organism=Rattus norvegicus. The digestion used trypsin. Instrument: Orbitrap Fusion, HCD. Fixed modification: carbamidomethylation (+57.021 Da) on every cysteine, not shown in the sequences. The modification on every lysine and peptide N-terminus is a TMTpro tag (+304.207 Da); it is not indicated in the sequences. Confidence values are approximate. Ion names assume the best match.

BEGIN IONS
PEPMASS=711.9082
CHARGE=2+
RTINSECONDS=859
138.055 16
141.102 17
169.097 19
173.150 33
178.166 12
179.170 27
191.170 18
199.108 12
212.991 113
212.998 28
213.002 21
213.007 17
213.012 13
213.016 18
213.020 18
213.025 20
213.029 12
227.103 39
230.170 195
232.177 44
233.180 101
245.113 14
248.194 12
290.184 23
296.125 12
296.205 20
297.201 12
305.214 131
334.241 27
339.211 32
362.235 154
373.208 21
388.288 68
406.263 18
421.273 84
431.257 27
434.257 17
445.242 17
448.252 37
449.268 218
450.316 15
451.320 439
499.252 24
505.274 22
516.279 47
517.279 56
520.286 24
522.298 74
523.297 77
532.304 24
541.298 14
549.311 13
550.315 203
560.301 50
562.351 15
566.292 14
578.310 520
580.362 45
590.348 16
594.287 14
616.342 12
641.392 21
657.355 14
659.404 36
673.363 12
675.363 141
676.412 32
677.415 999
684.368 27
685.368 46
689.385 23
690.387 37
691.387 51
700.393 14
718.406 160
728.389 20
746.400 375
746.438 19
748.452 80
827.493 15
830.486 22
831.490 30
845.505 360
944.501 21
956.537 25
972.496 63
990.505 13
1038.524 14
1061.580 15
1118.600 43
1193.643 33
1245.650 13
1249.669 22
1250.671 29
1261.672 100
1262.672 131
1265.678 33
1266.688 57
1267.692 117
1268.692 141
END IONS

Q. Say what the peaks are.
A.
ion	m/z
y(1)+	451.320
y(2)+	580.362
y(3)+	677.415
y(4)+	748.452
y(5)+	845.505
y(7)+	1061.580
b(1)+	362.235
b(2)+	449.268
b(3)+	578.310
b(4)+	675.363
b(5)+	746.400
b(7)+	972.496
y(2)-H2O+	562.351
y(3)-H2O+	659.404
y(5)-H2O+	827.493
y(6)-H2O+	956.537
b(2)-H2O+	431.257
b(3)-H2O+	560.301
b(4)-H2O+	657.355
b(5)-H2O+	728.389
a(1)+	334.241
a(2)+	421.273
a(3)+	550.315
a(5)+	718.406
a(7)+	944.501
int. PA-CO	141.102
int. PA	169.097
int. EP-CO	199.108
int. EP	227.103
tag ion	305.214

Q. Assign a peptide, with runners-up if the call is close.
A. GSEPAPEK, 99%

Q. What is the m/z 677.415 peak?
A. The peak at m/z 677.415 belongs to y(3)+, i.e. the last 3 residues (PEK), charge 1+.